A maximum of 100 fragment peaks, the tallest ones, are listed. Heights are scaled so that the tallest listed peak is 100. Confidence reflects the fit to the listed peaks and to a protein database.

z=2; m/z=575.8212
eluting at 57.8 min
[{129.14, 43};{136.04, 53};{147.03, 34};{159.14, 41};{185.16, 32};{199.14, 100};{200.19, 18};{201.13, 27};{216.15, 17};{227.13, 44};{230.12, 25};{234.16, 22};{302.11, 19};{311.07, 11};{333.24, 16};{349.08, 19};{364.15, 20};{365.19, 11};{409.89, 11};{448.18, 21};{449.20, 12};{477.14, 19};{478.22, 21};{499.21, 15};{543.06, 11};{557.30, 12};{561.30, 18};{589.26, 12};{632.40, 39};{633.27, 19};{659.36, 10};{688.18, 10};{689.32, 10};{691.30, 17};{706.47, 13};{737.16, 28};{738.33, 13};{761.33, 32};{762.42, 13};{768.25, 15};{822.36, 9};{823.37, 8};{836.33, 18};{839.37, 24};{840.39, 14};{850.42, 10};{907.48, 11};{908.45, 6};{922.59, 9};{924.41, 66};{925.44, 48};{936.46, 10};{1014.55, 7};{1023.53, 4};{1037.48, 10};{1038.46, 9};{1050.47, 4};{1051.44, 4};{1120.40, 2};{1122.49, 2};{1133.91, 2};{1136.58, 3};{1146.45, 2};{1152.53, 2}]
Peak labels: 147.03 is y1 | 234.16 is y2 | 349.08 is y3 | 448.18 is y4 | 561.30 is y5 | 632.40 is y6 | 761.33 is y7 | 924.41 is y8 | 1037.48 is y9 | 227.13 is b2 | 129.14 is y1-H2O | 199.14 is a2 | 136.04 is Y immonium | 633.27 is y6 isotope | 762.42 is y7 isotope | 925.44 is y8 isotope
Hits:
1. LLYEALVDSK, 0.99
PTMs: none
Bonds covered: 9 of 9
Source protein: Eukaryotic translation initiation factor 3 subunit M (eif3m.L, A0A1L8GJ07)
Position in protein: 167-176
Order not shown by the fragments: none

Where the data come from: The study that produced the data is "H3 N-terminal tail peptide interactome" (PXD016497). Sample species: Xenopus laevis. Sample details: material: egg extract; extract: biotinylated H3.3 N-terminal tail peptide pull-down, streptavidin beads. Protease for the digest: trypsin. Spectra were recorded on Orbitrap Fusion using HCD fragmentation. MS2 resolution: low (0.5 m/z tolerance).